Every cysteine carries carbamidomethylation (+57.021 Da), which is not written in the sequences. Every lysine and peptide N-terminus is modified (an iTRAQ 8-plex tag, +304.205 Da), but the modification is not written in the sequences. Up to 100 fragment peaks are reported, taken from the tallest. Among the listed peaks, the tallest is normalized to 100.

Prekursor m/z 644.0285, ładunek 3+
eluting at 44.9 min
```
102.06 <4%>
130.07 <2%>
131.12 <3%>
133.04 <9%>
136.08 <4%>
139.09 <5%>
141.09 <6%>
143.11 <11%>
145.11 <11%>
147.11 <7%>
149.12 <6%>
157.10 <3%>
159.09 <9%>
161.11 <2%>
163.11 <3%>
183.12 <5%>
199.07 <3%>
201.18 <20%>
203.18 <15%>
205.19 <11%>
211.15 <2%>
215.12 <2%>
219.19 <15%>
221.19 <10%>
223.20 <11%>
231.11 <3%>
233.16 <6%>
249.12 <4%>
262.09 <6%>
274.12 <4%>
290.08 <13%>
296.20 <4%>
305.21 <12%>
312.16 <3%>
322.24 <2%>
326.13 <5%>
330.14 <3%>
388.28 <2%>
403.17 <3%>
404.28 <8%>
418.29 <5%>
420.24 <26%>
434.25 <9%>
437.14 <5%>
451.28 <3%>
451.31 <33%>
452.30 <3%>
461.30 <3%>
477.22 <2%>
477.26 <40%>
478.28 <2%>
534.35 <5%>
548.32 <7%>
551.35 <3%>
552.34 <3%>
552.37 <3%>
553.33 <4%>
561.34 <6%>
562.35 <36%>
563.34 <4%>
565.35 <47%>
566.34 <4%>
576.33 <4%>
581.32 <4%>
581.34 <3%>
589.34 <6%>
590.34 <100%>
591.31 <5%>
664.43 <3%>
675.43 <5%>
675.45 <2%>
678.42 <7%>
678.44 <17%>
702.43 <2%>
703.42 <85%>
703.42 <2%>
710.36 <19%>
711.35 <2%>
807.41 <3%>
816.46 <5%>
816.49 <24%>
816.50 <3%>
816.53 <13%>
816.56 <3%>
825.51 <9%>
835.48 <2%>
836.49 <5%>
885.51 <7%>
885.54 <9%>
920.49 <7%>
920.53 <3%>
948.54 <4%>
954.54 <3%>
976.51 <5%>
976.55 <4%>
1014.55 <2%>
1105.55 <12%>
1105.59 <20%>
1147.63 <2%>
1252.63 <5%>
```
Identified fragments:
451.31: y1 +K
565.35: y2 +N
678.44: y3 +I
825.51: y4 +F
954.54: y5 +E
420.24: b1 +D
477.26: b2 +G
590.34: b3 +I
703.42: b4 +I
816.50: b5 +L
976.55: b6 +C
1105.59: b7 +E
1252.63: b8 +F
548.32: y2-17
562.35: a3
675.43: a4
948.54: a6
437.14: internal-CEF
133.04: immonium C(cam)
305.21: cleaved tag
Best hit: DGIILCEFINK
Estimated confidence: confident, 99%
Could also be: none in contention
Modifications: only the fixed ones; Formula: C73[13C]14H144N20[15N]2O24S; Calculated monoisotopic mass: 1929.0855 Da; Mass error: -11.3 ppm; Share of listed intensity explained: 41%; Bonds covered: 10 of 10; From protein: Calponin (CNN1, A0ABI7ZW27); Location: 79-89; Protein's organism: Felis catus; Residues whose order the peaks leave open: none

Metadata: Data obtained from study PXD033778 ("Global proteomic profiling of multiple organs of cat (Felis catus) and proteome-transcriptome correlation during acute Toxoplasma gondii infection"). Taxonomy: Felis catus. Sample details: time: 7 days post-infection. Proteolytic enzyme: trypsin. Measurements were performed with TripleTOF 5600 as the instrument.